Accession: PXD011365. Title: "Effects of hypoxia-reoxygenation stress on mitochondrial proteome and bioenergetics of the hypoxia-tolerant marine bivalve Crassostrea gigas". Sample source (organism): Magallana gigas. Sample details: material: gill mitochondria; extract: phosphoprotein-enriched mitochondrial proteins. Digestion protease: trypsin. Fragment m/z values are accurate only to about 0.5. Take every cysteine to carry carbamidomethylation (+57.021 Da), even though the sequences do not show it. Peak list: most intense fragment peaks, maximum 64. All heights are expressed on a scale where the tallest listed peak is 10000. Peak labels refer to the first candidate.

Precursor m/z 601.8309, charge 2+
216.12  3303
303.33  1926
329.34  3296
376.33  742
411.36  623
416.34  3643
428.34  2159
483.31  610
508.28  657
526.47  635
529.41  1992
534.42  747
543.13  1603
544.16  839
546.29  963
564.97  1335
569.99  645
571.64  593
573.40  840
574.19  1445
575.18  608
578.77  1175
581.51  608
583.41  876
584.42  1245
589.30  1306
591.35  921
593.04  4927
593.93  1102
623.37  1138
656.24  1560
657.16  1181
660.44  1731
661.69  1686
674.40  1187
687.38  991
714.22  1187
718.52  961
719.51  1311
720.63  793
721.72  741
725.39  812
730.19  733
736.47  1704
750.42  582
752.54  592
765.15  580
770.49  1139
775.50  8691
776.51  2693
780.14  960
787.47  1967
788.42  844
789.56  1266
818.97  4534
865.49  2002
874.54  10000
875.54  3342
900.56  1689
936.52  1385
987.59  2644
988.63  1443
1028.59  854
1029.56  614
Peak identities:
874.54  y7
775.50  y6
593.04  precursor-H2O²⁺
416.34  y3
875.54  y7 isotope
216.12  b2
329.34  b3
776.51  y6 isotope
987.59  y8
428.34  b4
529.41  y4
787.47  b7
303.33  y2
660.44  y5
900.56  b8
988.63  y8 isotope
674.40  b6
770.49  b7-NH3
1028.59  b9
788.42  b7 isotope
411.36  b4-NH3
1029.56  b9 isotope
Match: TNIVDMLIQR (confidence 99%)
PTMs: none; Elemental formula: C51H91N15O16S; Theoretical neutral mass: 1201.6489 Da; Mass error: -1.4 ppm; Matched intensity: 57%; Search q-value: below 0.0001; Observed mass: 1201.647 Da; Stretches of unproven order: T1-N2